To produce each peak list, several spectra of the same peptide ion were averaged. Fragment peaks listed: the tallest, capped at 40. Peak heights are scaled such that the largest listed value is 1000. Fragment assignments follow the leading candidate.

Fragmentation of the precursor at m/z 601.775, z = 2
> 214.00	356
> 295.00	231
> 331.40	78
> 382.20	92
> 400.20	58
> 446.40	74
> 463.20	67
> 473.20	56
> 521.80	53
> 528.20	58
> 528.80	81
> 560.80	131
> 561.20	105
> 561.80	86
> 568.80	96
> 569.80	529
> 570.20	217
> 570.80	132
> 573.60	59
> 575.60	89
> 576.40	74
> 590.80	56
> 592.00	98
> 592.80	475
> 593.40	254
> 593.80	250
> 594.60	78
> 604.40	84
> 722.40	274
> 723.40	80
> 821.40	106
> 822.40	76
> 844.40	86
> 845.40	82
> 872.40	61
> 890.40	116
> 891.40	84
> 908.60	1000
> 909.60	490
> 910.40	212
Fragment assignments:
ion	m/z
y8	908.60
y8 M+1	909.60
parent-H2O^2	592.80
y6	722.40
b2	295.00
y8-H2O	890.40
y7	821.40
b3	382.20
y5	575.60
a7	844.40
y8-H2O M+1	891.40
y6 M+1	723.40
y3	331.40
y4	446.40
b4-H2O	463.20
b7	872.40
y9^2	528.20
Top candidate: FM(+15.99)SVM(+15.99)EDLAK
Confidence: 99%
Mods: oxidation on M2 and oxidation on M5 | Theoretical neutral mass: 1201.5359 Da | Explained intensity: 52% | Backbone bonds with an ion: 7 of 9

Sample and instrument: The biological material was derived from Danio rerio. The experiment used CID for fragmentation. MS2 resolution: low (0.5 m/z tolerance).